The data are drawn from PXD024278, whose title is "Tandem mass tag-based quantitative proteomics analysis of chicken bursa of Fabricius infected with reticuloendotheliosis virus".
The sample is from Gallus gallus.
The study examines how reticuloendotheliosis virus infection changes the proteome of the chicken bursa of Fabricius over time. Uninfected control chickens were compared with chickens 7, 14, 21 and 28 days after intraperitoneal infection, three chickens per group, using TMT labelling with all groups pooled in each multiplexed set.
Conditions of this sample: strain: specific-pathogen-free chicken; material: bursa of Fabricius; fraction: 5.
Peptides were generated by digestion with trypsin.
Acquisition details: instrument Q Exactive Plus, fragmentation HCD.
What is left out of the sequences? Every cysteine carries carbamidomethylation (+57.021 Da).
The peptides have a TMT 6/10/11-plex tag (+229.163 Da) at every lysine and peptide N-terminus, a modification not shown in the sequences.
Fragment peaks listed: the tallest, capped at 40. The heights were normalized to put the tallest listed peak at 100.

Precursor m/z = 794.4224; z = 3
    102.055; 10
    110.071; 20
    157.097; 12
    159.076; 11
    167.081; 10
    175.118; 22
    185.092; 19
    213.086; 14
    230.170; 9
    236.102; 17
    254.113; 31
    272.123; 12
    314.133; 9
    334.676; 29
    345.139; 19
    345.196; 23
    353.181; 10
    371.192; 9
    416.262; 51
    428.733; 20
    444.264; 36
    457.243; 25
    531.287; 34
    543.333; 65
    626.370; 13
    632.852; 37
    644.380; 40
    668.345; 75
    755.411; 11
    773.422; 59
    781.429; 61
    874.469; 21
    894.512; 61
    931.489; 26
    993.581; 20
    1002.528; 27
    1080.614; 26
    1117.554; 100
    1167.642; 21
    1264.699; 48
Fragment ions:
y1: 175.118
y3: 416.262
y4: 531.287
y5: 668.345
y5²⁺: 334.676
y6: 781.429
y7: 894.512
y8: 993.581
y9: 1080.614
y10: 1167.642
y11: 1264.699
y11²⁺: 632.852
b1: 345.196
b2: 444.264
b3: 543.333
b4: 644.380
b5: 773.422
b6: 874.469
b7: 931.489
b8: 1002.528
b9: 1117.554
b4-H2O: 626.370
b5-H2O: 755.411
internal PS-CO: 157.097
internal TG: 159.076
internal PS-H2O: 167.081
internal PS: 185.092
internal DP: 213.086
internal PSS-H2O: 254.113
internal PSS: 272.123
internal TGAD: 345.139
internal PSSV: 371.192
immonium E: 102.055
immonium H: 110.071
cleaved tag: 230.170
Suggested sequence: DVVTETGADPSSVLLHDIQR (very high, 99%)
Chemical formula: C99[13C]4H170N27[15N]O36
Calculated mass: 2380.2437 Da
Precursor error: +0.7 ppm
Matched intensity: 93%
Bond coverage: 18 of 19
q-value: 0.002
Source protein: Superoxide dismutase [Cu-Zn] (SOD3, A0A8V0YC78)
Species: Gallus gallus
Observed mass: 2380.245 Da
Residues the ladder does not order: I18-Q19